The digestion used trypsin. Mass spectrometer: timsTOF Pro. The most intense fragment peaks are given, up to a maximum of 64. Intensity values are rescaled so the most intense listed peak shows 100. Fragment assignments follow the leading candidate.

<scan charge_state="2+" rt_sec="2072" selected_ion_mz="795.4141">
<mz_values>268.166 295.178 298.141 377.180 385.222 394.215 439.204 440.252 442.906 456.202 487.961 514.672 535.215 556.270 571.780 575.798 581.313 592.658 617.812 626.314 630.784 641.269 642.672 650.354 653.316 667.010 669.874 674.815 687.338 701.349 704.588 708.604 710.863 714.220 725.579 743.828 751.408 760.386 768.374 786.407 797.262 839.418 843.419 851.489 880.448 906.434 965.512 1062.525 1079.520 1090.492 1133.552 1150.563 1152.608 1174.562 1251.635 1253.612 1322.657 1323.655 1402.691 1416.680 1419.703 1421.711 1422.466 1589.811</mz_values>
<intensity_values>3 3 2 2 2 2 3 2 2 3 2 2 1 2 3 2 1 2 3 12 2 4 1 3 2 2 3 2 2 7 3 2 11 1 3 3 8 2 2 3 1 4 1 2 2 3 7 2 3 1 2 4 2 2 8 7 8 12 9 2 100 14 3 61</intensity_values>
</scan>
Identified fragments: y5 650.354, y6 +T 751.408, y10 1150.563, y10 2+ 575.798, y11 +T 1251.635, y12 +A 1322.657, y13 +P 1419.703, b3 +AVP 268.166, b5 +AT 440.252, b7 +AD 626.314, b9 +NV 839.418, y9-NH3 1062.525, y10-NH3 1133.552, y11-NH3 2+ 617.812, y12-NH3 2+ 653.316, y13-NH3 1402.691, y13-H2O 2+ 701.349, precursor-H2O 2+ 786.407, y12 13C 1323.655
Sequence: AVPATADNVTKFEAR
Conf.: very high
Error: -4.6 ppm
Matched intensity: 51%
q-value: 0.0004
Neutral mass: 1588.814 Da
Residues the ladder does not order: A1-V2, A6-D7, N8-V9, K11-R15